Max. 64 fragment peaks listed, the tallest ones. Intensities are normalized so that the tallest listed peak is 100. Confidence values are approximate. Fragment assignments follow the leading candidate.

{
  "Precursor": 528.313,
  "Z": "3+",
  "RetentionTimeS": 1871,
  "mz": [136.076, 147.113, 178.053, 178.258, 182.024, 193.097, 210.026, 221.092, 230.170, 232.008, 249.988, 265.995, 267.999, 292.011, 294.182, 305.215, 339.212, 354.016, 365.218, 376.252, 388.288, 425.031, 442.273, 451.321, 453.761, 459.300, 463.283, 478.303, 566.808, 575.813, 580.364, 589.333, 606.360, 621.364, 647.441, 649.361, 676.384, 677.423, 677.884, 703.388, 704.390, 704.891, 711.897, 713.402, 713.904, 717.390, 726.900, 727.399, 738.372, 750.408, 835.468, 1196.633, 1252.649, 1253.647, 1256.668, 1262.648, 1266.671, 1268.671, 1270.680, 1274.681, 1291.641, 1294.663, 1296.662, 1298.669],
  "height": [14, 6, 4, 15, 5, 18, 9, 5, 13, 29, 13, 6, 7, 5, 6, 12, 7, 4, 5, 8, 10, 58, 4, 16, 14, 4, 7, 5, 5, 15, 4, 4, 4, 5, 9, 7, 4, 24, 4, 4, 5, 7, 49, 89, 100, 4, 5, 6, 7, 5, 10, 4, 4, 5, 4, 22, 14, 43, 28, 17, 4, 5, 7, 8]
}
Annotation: {"y1+ +K[+304.2071]": 451.321, "y2+ +E": 580.364, "y3+ +P": 677.423, "y3++": 339.212, "b1+ +[+304.2071]-A": 376.252, "b2+ +S": 463.283, "b3+ +W": 649.361, "b4+ +T": 750.408, "b5++ +R": 453.761, "b7++ +PE": 566.808, "a3+": 621.364, "tag ion": 305.215}
Proposed peptide: [+304.2071]-ASWTRPEK[+304.2071] (prob. 90%)
Theoretical neutral mass: 1581.9124 Da
Share of listed intensity explained: 13%
Cleavages seen: 7 of 7

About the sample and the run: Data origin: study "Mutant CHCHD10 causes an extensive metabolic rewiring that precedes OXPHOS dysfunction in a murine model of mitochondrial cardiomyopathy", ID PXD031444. Organism of origin: Mus musculus. Digest: trypsin. Instrument: Orbitrap Fusion Lumos; fragmentation: HCD.